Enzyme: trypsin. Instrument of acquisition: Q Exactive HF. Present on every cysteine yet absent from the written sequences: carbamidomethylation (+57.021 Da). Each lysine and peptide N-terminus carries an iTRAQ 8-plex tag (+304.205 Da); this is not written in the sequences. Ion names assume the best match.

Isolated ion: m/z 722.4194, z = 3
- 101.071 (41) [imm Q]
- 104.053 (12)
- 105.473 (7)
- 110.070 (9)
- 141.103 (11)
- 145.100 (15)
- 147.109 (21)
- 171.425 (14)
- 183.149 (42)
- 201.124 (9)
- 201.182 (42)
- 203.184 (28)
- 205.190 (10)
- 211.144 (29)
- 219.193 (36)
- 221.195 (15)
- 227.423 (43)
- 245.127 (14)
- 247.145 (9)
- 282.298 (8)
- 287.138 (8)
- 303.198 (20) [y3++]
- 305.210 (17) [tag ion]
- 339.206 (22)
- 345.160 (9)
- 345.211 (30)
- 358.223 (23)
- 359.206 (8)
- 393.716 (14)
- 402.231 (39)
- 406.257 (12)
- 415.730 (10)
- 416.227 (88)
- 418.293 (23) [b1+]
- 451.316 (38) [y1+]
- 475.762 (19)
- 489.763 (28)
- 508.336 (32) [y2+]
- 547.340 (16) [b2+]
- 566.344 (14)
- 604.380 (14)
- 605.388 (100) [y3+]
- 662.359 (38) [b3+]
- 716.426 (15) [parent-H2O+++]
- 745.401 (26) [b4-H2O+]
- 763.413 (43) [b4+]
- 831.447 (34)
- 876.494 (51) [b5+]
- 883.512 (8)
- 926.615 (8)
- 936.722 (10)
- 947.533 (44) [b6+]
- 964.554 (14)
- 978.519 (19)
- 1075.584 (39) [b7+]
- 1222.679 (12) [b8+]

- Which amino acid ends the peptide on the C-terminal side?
  K, lysine.

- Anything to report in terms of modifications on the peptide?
  No, nothing to report.

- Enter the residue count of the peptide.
  14 amino acid residues.

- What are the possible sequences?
  LEDTLAQFPLQPGK
Confidence in the match: 0.99
Other candidates: none found

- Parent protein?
  Trafficking protein particle complex subunit 9 (A0A8C2PHS7), residues 738 to 751 (other genes whose proteins hold it: 1).

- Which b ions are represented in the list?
  b1, b2, b3, b4, b5, b6, b7 and b8.